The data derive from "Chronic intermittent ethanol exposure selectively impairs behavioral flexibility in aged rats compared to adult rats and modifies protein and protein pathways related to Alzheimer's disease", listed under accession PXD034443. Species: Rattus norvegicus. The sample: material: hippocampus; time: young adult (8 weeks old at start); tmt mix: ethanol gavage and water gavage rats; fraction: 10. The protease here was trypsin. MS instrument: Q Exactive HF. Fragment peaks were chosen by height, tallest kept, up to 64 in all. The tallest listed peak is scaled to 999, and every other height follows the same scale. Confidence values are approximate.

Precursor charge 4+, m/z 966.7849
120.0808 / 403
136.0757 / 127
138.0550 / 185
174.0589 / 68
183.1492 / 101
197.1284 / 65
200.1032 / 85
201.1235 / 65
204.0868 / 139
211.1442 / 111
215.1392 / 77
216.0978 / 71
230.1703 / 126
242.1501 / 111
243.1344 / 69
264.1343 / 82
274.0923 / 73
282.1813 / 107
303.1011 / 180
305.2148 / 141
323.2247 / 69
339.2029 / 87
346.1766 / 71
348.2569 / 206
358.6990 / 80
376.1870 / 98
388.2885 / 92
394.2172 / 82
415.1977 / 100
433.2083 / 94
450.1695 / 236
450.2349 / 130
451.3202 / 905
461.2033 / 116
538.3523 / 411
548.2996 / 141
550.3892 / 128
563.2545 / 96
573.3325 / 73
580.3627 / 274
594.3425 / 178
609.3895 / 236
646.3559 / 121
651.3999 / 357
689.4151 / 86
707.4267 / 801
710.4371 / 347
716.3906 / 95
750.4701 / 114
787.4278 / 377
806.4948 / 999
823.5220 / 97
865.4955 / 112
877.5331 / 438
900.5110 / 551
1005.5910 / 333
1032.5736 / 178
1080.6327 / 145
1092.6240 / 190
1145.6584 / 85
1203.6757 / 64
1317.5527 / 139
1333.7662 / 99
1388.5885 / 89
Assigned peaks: 120.0808: imm. F | 197.1284: int. TL-H2O | 200.1032: int. AQ | 215.1392: int. TL | 216.0978: int. QS | 242.1501: int. QI | 305.2148: cleaved tag | 346.1766: int. PTF | 376.1870: int. FID | 433.2083: int. GFID | 451.3202: y1 | 580.3627: y2 | 594.3425: b3 | 651.3999: y3 | 689.4151: b4-H2O | 707.4267: b4 | 750.4701: y4 | 806.4948: b5 | 865.4955: y5 | 877.5331: b6 | 1005.5910: b7 | 1092.6240: b8 | 1333.7662: b10
Rank 1: [TMTpro]-TSTLVAQSQIGFIDFIVEPTFSVLTDVAEK[TMTpro]
Confidence in the match: 90%
Molecular formula: C165[13C]14H285N35[15N]4O54
Monoisotopic mass: 3863.1105 Da
Mass error: -0.0 ppm
Bonds covered: 12 of 29
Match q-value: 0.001
Protein: Dual specificity calcium/calmodulin-dependent 3',5'-cyclic nucleotide phosphodiesterase 1B (Pde1b, Q01066)
Protein's organism: Rattus norvegicus
Stretches of unproven order: T1-T3, Q9-I10, G11-T25